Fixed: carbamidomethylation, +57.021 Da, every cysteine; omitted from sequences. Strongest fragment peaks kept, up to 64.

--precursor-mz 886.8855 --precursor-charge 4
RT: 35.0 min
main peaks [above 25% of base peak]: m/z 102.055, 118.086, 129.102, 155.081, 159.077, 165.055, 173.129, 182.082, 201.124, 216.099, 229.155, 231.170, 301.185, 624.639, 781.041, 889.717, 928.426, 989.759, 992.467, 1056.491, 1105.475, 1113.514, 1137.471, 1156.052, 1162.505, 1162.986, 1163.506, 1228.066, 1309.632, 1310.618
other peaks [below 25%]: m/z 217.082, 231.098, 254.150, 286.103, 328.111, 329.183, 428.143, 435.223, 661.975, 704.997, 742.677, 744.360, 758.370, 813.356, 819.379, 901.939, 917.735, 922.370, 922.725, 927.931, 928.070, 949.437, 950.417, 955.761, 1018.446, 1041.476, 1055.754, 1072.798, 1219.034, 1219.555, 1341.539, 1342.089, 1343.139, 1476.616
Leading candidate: TGGIGDSRPPSFHPHAGGGS(ph)QENLDNDTETDSLV
Est. probability: 0.90
Modified residues: phosphorylation on S20; Monoisotopic mass: 3543.5176 Da; Precursor error: -1.3 ppm; Intensity explained: 34%; Bond coverage: 10 of 33; From protein: Segment polarity protein dishevelled homolog DVL-3 (DVL3, Q92997); Protein positions: 106-139; Neutral mass: 3543.513 Da; Cleavage: one end was not made by the enzyme; Stretches of unproven order: T1-G2, G5-R8, P9-H13, P14-E22, D25-S32
Explained peaks: 102.055 immonium E; 118.086 y1; 159.077 b2; 216.099 b3; 231.170 y2; 301.185 a4; 329.183 b4; 744.360 b8; 927.931 b20-H3PO4^2; 928.426 b20-H3PO4^2+i; 1056.491 b22-H3PO4^2; 1072.798 y30^3; 1105.475 b22^2; 1113.514 b23-H3PO4^2; 1162.505 b23^2; 1219.034 b24^2; 1309.632 b13; 1342.089 b27-H3PO4^2

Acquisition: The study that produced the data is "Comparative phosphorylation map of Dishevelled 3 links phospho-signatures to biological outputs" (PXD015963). Organism of origin: Homo sapiens. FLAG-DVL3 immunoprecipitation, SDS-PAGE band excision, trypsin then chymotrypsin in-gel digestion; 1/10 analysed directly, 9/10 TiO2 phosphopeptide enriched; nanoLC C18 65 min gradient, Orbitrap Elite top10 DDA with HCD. The sample: strain: HEK293T; material: cells, anti-FLAG immunoprecipitate (DVL3 gel band); genotype: FLAG-DVL3 overexpression; treatment: CK1ε co-expression; extract: TiO2 phosphopeptide enrichment. Enzyme: trypsin. Spectra were recorded on LTQ Orbitrap Elite using HCD fragmentation.